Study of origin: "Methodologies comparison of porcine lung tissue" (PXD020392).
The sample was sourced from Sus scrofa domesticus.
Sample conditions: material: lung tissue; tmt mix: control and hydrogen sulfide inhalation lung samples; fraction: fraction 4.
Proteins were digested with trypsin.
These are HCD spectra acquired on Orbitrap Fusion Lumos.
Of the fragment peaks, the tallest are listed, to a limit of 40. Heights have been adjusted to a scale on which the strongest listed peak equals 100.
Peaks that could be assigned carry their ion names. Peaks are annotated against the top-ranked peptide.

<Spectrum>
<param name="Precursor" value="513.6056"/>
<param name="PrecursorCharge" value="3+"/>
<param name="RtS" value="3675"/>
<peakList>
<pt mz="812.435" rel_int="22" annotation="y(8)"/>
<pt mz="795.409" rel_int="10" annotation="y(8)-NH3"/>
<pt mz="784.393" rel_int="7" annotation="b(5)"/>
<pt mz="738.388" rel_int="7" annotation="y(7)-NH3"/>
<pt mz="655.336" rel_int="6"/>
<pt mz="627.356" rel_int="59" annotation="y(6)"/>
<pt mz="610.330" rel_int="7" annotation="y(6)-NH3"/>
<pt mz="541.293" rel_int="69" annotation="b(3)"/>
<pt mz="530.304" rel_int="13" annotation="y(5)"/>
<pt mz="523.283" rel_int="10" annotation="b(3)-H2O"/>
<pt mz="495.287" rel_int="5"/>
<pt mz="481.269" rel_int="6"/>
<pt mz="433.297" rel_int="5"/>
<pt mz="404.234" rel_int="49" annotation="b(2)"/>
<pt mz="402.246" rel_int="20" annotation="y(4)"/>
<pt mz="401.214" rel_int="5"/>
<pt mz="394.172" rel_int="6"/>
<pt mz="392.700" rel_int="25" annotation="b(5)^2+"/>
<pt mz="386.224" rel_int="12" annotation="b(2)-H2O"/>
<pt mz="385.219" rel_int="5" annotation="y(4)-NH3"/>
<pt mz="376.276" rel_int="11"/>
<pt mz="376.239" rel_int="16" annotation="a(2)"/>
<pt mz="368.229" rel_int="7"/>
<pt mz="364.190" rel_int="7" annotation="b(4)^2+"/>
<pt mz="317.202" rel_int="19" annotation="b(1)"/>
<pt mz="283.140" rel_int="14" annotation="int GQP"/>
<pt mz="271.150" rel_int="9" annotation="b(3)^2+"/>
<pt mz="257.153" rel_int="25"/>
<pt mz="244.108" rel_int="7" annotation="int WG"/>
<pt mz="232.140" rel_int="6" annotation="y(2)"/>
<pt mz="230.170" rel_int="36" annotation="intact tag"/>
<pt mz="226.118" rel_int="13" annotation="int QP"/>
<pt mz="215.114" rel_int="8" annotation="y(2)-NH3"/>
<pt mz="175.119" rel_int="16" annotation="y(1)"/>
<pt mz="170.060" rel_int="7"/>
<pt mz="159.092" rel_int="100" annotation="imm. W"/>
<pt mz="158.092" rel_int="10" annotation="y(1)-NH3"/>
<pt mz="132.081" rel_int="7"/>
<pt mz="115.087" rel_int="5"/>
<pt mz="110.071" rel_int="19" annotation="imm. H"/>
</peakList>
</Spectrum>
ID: [TMT6plex]-SSHWGQPQGLGR
Confidence in the match: 0.99
PTMs: a TMT 6/10/11-plex tag on the N-terminus | Molecular formula: C64[13C]4H104N21[15N]O19 | Precursor mass error: -0.2 ppm | Bond coverage: 10 of 11 | Order not fixed by the main ion series: G9-L10